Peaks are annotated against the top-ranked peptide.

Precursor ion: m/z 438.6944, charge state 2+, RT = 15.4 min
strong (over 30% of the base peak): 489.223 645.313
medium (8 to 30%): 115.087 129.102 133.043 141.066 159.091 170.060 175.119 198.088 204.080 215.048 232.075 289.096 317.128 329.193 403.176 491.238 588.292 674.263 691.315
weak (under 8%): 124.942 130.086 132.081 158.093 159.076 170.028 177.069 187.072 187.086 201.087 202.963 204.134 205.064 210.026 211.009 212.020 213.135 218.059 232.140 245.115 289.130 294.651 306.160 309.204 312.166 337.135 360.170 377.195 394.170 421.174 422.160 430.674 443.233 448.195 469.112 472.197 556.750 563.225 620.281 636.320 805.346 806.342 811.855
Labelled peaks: 645.313 is y6; 489.223 is y4; 232.075 is b2; 329.193 is y3; 204.080 is a2; 403.176 is y7(2+); 289.096 is b3; 175.119 is y1; 588.292 is y5; 317.128 is int. C(+57.02)GV; 133.043 is imm C(cam); 312.166 is y3-NH3; 472.197 is y4-NH3; 218.059 is int. C(+57.02)G; 158.093 is y1-NH3; 805.346 is y7; 232.140 is y2; 245.115 is y4(2+); 294.651 is y5(2+)
Best hit: AC(+57.02)GVC(+57.02)PGR, 99%
Mods: carbamidomethylation on C2 and carbamidomethylation on C5 | Monoisotopic mass: 875.3742 Da | Share of listed intensity explained: 55% | Precursor neutral mass: 875.374 Da

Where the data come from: Species of origin: Homo sapiens. Conditions of this sample: strain: HUVEC; material: endothelial cell lysate immunoprecipitate; genotype: p130Cas 15F mutant overexpression; treatment: VEGF; time: 30 min; extract: p130Cas IP; method: nanoLC-MS/MS Q Exactive, label-free DDA. Peptide fragmentation: HCD.